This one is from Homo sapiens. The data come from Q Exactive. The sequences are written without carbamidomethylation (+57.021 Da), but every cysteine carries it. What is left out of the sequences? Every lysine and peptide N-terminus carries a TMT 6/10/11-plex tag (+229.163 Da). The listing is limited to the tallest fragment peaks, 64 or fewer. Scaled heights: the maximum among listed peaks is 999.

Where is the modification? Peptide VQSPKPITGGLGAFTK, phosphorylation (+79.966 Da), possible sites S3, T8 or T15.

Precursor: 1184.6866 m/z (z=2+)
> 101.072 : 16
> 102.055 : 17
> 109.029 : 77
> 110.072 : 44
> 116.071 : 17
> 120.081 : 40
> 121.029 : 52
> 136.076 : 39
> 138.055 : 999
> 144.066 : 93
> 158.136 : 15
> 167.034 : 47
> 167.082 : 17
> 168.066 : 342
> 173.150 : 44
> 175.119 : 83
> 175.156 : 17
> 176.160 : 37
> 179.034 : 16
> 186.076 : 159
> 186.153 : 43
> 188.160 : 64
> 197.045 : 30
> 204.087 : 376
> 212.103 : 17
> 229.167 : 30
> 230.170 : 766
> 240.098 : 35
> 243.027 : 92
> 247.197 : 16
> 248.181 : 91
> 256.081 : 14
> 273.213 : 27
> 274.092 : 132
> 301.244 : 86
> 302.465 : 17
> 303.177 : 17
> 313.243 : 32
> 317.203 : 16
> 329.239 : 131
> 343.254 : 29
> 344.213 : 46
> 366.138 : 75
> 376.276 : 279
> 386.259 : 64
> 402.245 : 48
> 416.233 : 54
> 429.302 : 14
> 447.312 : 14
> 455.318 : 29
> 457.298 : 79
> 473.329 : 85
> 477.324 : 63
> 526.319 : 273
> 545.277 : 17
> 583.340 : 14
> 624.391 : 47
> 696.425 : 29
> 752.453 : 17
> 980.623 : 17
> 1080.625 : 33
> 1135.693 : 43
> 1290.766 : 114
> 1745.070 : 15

The assignment to S3 agrees with y9 at 1080.625, y11 at 1290.766 and y13 at 1745.070, while the assignment to T8 does not. The observation of y2 at 477.324, y3 at 624.391 and y11 at 1290.766 is consistent with S3 and inconsistent with T15. S3 carries the modification: VQS[Phospho]PKPITGGLGAFTK.

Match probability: 99%
Fragment matches: 101.07: imm Q, 120.08: imm F, 230.17: cleaved tag, 301.24: a1, 329.24: b1, 376.28: y1, 429.30: a2, 457.30: b2, 477.32: y2, 526.32: b3-H3PO4, 624.39: y3, 752.45: y5, 980.62: b5-H3PO4, 1080.63: y9, 1135.69: parent-H3PO4²⁺, 1290.77: y11, 1745.07: y13